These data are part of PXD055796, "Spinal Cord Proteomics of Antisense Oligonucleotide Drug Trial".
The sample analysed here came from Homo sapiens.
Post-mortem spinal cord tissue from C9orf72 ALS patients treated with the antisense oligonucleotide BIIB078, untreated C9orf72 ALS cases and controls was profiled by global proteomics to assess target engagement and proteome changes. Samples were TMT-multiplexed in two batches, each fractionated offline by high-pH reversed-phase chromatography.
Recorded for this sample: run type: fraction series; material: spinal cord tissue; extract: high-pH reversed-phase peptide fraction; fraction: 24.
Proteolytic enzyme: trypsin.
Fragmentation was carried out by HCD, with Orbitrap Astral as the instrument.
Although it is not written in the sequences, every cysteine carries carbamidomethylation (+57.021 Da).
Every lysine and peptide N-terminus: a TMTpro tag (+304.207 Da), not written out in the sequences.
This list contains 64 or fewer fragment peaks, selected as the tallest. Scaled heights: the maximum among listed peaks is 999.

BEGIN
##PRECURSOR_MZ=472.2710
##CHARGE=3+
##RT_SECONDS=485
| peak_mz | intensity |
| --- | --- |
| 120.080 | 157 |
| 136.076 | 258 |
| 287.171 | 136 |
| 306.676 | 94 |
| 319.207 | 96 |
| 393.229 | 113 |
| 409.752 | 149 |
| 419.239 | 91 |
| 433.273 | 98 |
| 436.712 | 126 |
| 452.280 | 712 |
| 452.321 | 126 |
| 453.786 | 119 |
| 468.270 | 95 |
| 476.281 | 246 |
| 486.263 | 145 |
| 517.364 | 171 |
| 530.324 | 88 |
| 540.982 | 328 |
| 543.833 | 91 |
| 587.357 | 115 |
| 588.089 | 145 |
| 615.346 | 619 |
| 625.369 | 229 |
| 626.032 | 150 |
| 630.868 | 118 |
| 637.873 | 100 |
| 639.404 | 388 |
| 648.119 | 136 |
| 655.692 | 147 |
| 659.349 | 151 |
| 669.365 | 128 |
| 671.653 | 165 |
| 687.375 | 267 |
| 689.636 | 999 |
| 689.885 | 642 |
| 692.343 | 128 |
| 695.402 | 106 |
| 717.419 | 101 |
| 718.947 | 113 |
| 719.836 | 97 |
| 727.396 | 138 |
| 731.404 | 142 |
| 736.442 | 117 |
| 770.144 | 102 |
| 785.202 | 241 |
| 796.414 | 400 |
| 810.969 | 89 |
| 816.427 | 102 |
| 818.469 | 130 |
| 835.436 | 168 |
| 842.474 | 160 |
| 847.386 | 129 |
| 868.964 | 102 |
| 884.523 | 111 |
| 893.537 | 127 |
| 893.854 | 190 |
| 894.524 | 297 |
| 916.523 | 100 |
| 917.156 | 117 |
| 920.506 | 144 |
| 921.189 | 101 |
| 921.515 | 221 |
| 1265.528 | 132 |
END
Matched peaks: 476.281 [y4], 287.171 [y5^2], 687.375 [y7], 452.280 [b1], 615.346 [b2], 842.474 [b5], 306.676 [y6-H2O^2], 669.365 [y7-H2O], 921.515 [b6-H2O], 587.357 [a2], 120.080 [imm. F], 136.076 [imm. Y]
Hits:
* FYLGGPTSIR - very strong, 99%
Molecular formula: C60[13C]7H104N14[15N]2O17
Matched intensity: 26%
Bonds covered: 5 of 9
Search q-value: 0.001
Protein match: Sorting and assembly machinery component 50 homolog (SAMM50, Q9Y512)
Residues: 337-346
Residues whose order the peaks leave open: T7-R10